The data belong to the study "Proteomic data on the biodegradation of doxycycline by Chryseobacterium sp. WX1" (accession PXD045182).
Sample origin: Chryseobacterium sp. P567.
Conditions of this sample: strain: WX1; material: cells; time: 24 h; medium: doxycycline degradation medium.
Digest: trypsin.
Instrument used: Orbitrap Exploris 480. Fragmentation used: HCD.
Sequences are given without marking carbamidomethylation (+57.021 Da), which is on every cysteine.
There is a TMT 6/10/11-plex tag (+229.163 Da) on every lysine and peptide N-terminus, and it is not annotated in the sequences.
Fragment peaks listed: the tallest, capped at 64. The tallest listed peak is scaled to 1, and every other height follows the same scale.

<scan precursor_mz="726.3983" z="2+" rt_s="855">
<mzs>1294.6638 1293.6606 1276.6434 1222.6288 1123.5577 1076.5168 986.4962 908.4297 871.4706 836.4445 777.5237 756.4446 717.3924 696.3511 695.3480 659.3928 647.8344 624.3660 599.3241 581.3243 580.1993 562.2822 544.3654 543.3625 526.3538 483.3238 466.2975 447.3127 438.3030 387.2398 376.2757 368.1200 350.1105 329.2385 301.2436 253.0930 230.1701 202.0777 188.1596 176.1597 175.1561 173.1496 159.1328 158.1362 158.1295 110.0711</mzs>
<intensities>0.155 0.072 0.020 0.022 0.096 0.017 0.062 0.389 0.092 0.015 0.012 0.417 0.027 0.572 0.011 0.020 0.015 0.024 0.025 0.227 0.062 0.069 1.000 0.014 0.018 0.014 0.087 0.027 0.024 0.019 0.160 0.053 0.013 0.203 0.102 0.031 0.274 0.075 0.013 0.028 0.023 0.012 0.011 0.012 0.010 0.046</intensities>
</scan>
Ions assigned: y1 +K 376.2757, y2 +A 447.3127, y3 +P 544.3654, y4 +D 659.3928, y5 +P 756.4446, y6 +D 871.4706, y7 +D 986.4962, y8 +H 1123.5577, y8 2+ 562.2822, b1 +V 329.2385, b2 +H 466.2975, b3 +D 581.3243, b4 +D 696.3511, b6 +PD 908.4297, b8 +PA 1076.5168, y3-H2O 526.3538, a1 301.2436, a2 438.3030, precursor-H2O 2+ 717.3924, internal-HD 253.0930, internal-HDD 368.1200, imm. H 110.0711, intact tag 230.1701
First choice: VHDDPDPAK (99%)
Formula: C58[13C]8H104N14[15N]2O20
Mass error: -0.1 ppm
Intensity explained: 86%
Bond coverage: 8 of 8
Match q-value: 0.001
Stretches of unproven order: none